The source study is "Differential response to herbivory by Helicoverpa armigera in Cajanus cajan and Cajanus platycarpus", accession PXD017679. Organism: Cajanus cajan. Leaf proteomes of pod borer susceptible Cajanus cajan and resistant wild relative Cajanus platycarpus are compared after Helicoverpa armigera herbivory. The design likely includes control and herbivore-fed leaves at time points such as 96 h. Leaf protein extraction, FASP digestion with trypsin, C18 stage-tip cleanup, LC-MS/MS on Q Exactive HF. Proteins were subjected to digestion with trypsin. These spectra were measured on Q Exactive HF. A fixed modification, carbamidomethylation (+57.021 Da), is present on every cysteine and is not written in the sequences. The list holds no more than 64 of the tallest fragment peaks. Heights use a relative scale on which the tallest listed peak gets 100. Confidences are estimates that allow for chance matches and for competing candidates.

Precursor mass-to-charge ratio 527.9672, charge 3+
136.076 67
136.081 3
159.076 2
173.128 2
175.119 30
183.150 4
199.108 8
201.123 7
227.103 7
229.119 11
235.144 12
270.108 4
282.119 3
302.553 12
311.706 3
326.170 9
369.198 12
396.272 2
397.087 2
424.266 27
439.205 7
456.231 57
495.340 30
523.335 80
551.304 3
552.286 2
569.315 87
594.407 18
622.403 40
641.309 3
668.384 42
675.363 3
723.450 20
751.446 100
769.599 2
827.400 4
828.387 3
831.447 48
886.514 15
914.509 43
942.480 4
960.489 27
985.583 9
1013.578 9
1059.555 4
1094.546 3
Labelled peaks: b7 (751.446); y5 (569.315); b5 (523.335); imm. Y (136.076); y4 (456.231); y7 (831.447); b8 (914.509); y6 (668.384); b6 (622.403); a5 (495.340); y1 (175.119); b4 (424.266); y8 (960.489); a7 (723.450); a6 (594.407); a8 (886.514); y3 (369.198); internal-VE (229.119); a9 (985.583); b9 (1013.578); internal-LS (201.123); y4-NH3 (439.205); y8-H2O (942.480); y9 (1059.555); y5-H2O (551.304); b6 2+ (311.706); internal-SGH (282.119); y5-NH3 (552.286); a4 (396.272); internal-LS-CO (173.128)
Ranking: {"RVPAVVEYVLSGHR": "firm"}
Matched intensity: 91%; Bond coverage: 9 of 13; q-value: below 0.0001; Source protein: Ribonuclease (KK1_015148, A0A151SY48); Location: 588-601; Protein's organism: Cajanus cajan; Observed mass: 1580.880 Da; Residues the ladder does not order: R1-A4, G12-H13